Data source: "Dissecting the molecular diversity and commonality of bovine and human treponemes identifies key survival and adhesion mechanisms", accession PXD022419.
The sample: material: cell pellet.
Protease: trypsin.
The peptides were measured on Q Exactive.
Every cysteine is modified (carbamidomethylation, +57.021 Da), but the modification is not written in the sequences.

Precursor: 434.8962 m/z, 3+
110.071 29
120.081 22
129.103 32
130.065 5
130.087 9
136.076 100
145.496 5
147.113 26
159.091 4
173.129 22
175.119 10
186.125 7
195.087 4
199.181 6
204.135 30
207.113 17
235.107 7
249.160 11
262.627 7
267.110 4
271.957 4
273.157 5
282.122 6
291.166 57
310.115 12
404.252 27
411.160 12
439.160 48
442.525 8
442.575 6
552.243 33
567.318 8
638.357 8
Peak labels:
mz,ion
147.113,y1
204.135,y2
291.166,y3
404.252,y4
567.318,y5
638.357,y6
310.115,b3
439.160,b4
552.243,b5
129.103,y1-H2O
130.087,y1-NH3
186.125,y2-H2O
273.157,y3-H2O
282.122,a3
195.087,internal-GH
207.113,internal-AY-CO
235.107,internal-AY
267.110,internal-HE
110.071,imm H
136.076,imm Y
Proposed peptide: N[Deamidated]GHEILAYLSGK
Probability: 0.98
Modified residues: deamidation on N1
Chemical formula: C58H91N15O19
Precursor error: +4.0 ppm
Intensity explained: 79%
Cleavages seen: 9 of 11
Source protein: Translation initiation factor IF-1 (infA, A0A0B7GUT3)
Position in protein: 28-39
Neutral mass: 1301.667 Da
Residues whose order the peaks leave open: N1-H3